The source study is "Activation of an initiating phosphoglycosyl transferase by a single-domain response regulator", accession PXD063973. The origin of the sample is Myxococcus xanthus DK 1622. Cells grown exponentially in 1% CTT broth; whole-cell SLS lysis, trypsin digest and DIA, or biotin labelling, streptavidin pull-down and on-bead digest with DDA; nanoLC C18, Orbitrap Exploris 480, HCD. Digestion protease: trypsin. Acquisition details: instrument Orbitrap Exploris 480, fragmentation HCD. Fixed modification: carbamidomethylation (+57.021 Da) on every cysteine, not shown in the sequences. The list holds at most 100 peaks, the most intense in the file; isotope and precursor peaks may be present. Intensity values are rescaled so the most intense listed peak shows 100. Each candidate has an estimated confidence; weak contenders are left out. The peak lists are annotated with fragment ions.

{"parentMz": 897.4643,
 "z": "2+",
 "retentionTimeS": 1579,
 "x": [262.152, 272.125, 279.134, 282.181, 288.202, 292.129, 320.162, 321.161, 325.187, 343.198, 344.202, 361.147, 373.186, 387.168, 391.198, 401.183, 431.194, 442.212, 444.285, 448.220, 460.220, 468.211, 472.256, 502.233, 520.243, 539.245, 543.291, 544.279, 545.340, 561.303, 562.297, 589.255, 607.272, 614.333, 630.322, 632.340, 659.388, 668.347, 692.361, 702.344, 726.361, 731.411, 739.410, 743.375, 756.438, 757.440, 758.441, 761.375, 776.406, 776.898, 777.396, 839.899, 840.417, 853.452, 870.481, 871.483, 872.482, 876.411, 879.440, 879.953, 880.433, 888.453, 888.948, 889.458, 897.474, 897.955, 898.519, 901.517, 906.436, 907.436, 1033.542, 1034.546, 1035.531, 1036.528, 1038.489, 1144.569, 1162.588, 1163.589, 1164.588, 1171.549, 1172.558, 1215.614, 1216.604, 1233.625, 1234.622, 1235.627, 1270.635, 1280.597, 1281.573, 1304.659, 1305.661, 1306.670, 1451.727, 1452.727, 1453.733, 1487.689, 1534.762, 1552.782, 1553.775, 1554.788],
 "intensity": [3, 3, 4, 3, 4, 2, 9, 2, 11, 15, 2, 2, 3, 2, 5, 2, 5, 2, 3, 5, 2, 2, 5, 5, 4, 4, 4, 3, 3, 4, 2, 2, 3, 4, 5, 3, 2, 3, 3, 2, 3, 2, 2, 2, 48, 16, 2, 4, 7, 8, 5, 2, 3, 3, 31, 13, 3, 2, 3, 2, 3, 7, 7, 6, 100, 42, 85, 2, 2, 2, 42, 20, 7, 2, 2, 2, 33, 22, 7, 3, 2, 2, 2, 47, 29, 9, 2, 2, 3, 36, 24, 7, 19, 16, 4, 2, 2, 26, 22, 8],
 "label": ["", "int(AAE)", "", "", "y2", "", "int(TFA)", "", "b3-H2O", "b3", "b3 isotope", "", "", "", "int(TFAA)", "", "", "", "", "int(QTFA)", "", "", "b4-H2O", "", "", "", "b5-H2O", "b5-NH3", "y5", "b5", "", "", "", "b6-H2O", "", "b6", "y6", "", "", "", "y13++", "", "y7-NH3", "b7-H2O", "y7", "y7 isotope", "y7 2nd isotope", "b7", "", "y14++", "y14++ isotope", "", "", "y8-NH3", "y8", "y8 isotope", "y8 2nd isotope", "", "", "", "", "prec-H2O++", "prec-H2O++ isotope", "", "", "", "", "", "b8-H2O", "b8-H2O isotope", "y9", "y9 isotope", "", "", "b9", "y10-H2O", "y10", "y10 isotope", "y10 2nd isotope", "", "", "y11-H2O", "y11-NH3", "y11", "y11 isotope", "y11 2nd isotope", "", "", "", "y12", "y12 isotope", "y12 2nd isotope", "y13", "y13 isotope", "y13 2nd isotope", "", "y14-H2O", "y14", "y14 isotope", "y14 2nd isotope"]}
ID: LQTFAAEYNPNTGVLR
Certainty: 0.99
Modified residues: none
Protein's organism: Myxococcus xanthus
Measured neutral mass: 1792.914 Da
Specificity: one end was not made by the enzyme